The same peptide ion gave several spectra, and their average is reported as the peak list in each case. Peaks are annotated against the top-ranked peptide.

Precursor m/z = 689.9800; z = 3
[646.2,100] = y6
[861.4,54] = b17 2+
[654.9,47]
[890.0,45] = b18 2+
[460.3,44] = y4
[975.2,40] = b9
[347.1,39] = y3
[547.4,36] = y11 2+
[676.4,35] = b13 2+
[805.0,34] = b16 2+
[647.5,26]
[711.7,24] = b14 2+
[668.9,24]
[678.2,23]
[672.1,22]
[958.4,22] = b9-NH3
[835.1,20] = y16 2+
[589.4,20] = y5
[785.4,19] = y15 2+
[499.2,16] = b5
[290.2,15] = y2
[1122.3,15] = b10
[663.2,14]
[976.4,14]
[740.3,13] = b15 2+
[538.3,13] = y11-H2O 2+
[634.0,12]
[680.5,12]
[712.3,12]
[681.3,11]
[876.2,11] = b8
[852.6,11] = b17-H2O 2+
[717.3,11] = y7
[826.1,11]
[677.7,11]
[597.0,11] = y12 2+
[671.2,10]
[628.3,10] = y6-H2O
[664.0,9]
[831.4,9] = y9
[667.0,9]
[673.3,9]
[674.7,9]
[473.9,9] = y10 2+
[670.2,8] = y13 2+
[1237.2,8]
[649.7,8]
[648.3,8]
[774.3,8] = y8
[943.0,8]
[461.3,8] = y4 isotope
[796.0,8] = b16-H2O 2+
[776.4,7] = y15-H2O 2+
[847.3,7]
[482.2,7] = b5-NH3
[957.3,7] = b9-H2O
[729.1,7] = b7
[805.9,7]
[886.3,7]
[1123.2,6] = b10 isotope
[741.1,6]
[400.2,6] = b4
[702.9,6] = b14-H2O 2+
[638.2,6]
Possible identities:
1. DGNLVDDFVFDGGAGEIGDR - 99%
PTMs: none; Elemental formula: C88H130N24O34; Theoretical neutral mass: 2066.9181 Da; Order taken from the database: D1-L4, D19-R20

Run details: Source organism: Rattus norvegicus. Method used for fragmentation: CID. Fragment masses are of low resolution, good to about 0.5 m/z.